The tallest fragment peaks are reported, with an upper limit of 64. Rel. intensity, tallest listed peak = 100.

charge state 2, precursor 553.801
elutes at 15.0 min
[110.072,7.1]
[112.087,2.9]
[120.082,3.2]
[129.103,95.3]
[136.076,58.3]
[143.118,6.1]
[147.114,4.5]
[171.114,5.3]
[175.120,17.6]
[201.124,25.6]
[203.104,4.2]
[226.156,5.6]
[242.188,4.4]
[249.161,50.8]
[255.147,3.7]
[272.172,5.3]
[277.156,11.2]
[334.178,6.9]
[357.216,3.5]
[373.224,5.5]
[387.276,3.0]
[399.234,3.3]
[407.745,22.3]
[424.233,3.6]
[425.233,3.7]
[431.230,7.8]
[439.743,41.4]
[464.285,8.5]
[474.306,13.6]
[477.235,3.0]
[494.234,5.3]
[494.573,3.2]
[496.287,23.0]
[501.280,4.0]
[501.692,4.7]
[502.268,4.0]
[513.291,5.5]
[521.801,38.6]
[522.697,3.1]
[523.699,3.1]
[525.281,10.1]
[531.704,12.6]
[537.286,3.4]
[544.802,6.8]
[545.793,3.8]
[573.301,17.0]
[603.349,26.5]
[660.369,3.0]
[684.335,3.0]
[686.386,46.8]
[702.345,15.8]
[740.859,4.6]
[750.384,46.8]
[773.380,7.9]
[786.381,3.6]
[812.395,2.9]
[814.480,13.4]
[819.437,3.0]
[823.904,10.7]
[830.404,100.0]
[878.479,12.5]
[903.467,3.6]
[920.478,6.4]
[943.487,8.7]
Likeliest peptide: DLKM[+15.9949]ESLVR 99%
Elemental formula: C46H83N13O16S; Intensity explained: 39%; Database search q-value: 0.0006; Protein: Imidazolonepropionase (SAMN02745219_02645, A0A1M6JLM3); Protein positions: 204-212
Marked peaks:
112.087: immonium R-NH3
175.120: y1
201.124: a2
357.216: b3
387.276: y3
407.745: y7-CH4SO++
431.230: y7-NH3++
439.743: y7++
464.285: y8-CH4SO++
474.306: y4
496.287: y8++
521.801: precursor-CH4SO++
603.349: y5
686.386: y6-CH4SO
750.384: y6
814.480: y7-CH4SO
878.479: y7

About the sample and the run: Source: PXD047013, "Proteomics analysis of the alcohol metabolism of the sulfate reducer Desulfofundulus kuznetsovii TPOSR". Sample organism: Desulfofundulus sp. TPOSR. Experimental condition: strain: TPOSR (DSM 110707); genome: GCF_011393055.1; material: cells; treatment: lactate (20 mM) as electron donor; time: mid-exponential phase. Cleavage enzyme: trypsin. Precursors were fragmented using HCD; instrument: Orbitrap Exploris 480.